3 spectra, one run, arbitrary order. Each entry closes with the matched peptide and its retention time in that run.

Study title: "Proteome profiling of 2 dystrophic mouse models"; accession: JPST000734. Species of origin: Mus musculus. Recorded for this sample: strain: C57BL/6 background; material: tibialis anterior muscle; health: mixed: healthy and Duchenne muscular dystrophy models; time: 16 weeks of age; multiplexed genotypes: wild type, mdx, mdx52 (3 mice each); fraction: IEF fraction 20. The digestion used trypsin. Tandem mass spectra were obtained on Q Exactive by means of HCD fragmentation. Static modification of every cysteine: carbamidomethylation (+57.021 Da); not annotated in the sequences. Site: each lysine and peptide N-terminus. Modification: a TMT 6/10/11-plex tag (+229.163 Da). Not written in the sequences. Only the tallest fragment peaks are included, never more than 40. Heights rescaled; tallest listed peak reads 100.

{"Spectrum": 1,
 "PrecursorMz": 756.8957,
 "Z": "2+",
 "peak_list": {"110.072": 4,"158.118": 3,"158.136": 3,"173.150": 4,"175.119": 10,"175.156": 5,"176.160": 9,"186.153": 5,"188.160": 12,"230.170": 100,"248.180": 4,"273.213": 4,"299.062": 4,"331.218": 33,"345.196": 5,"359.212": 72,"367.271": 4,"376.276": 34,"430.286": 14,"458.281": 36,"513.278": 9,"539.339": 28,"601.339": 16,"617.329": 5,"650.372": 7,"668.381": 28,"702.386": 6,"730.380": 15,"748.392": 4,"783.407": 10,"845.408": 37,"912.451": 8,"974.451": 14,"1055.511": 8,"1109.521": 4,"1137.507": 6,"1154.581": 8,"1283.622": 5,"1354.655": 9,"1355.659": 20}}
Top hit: EVE[+14.0157]EDEYK
Posterior probability: 90%
Alternatives: none
Fragment matches:
- tag ion, 230.17
- b1, 359.21
- b5, 845.41
- b2, 458.28
- y1, 376.28
- a1, 331.22
- y3, 668.38
- y2, 539.34
- b3, 601.34
- b4, 730.38
- a2, 430.29
- b6, 974.45
- y4, 783.41
- y6, 1055.51
- y7, 1154.58
- y5, 912.45
- y3-H2O, 650.37
- b7, 1137.51
- a4, 702.39
- a7, 1109.52
Recorded at 34.3 min

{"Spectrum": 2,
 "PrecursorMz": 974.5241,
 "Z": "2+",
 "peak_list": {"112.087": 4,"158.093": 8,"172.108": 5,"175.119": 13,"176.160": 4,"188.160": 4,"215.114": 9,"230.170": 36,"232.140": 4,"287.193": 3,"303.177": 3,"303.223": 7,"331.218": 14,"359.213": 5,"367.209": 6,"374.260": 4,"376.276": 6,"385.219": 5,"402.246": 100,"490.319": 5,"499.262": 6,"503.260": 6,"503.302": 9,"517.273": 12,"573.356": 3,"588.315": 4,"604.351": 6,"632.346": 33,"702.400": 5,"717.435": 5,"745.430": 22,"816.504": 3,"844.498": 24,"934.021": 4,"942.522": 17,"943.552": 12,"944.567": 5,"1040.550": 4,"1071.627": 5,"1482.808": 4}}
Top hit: TATEIVVQM[+15.9949]AAAN[+0.9840]GIGR
Posterior probability: 99%
Alternatives: none
Fragment matches:
- y4, 402.25
- tag ion, 230.17
- b4, 632.35
- b6, 844.50
- b5, 745.43
- prec-CH4SO 2+, 942.52
- b1, 331.22
- y1, 175.12
- y5, 517.27
- y2-NH3, 215.11
- b3, 503.30
- y1-NH3, 158.09
- a1, 303.22
- a4, 604.35
- b8, 1071.63
- a5, 717.44
- y4-NH3, 385.22
- y2, 232.14
- imm. R-NH3, 112.09
- y11-CH4SO, 1040.55
- b13-CH4SO, 1482.81
- a2, 374.26
- y6, 588.32
- a6, 816.50
Recorded at 46.0 min

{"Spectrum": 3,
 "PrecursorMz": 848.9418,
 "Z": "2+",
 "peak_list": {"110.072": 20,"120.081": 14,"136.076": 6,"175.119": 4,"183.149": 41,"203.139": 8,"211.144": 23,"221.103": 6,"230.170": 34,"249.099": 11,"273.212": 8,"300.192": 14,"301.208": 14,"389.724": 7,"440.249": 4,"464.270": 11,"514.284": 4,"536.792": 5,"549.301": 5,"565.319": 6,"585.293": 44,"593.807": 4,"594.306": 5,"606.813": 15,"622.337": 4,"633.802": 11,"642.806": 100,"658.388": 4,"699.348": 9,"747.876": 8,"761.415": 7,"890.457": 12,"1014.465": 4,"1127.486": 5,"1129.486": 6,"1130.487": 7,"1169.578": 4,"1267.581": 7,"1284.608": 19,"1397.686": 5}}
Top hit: AYTGREFDDLPLA
Posterior probability: 99%
Alternatives: none
Fragment matches:
- b9 2+, 642.81
- b8 2+, 585.29
- internal LP-CO, 183.15
- tag ion, 230.17
- internal LP, 211.14
- b9, 1284.61
- y3, 300.19
- b1, 301.21
- imm. F, 120.08
- b6-NH3, 890.46
- b2, 464.27
- b9-H2O 2+, 633.80
- b10 2+, 699.35
- a1, 273.21
- b11 2+, 747.88
- y2, 203.14
- b5-NH3, 761.42
- b9-NH3, 1267.58
- imm. Y, 136.08
- b3, 565.32
- b10, 1397.69
- b8, 1169.58
- b4, 622.34
Recorded at 52.3 min